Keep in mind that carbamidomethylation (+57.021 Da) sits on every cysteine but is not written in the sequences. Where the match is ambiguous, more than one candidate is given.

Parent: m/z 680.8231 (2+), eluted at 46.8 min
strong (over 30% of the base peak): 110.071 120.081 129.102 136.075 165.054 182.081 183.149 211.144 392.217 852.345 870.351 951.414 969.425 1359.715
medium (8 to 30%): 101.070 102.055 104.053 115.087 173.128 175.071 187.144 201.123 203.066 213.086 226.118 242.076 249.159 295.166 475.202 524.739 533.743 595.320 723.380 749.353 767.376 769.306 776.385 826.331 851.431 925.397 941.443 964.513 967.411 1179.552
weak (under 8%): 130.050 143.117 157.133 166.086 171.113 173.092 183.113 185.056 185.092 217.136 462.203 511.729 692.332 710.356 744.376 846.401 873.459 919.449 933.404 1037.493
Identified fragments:
mz,ion
182.081,y1 +Y
295.166,y2 +I
392.217,y3 +P
203.066,b2 +DS
769.306,b8
870.351,b9 +T
969.425,b10 +V
533.743,b11++ +P
1179.552,b12 +I
185.056,b2-H2O
242.076,b3-H2O
852.345,b9-H2O
951.414,b10-H2O
524.739,b11-H2O++
175.071,a2
173.128,internal VT-CO
183.113,internal VT-H2O
183.149,internal PI-CO
201.123,internal VT
211.144,internal PI
110.071,Imm-H
136.075,Imm-Y
Possible identities:
#1 DSGDGVTHTVPIY, 99%
Modified residues: none | Calculated mass: 1359.6307 Da | Precursor mass error: +0.7 ppm | Explained intensity: 56% | Backbone bonds with an ion: 6 of 12 | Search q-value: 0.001 | Stretches of unproven order: D1-S2, G3-H8

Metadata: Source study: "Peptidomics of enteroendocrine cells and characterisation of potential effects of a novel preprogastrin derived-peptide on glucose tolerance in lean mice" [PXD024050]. The biological source of the sample is Mus musculus. Proteolytic digestion was not part of the sample preparation. Measured on Q Exactive.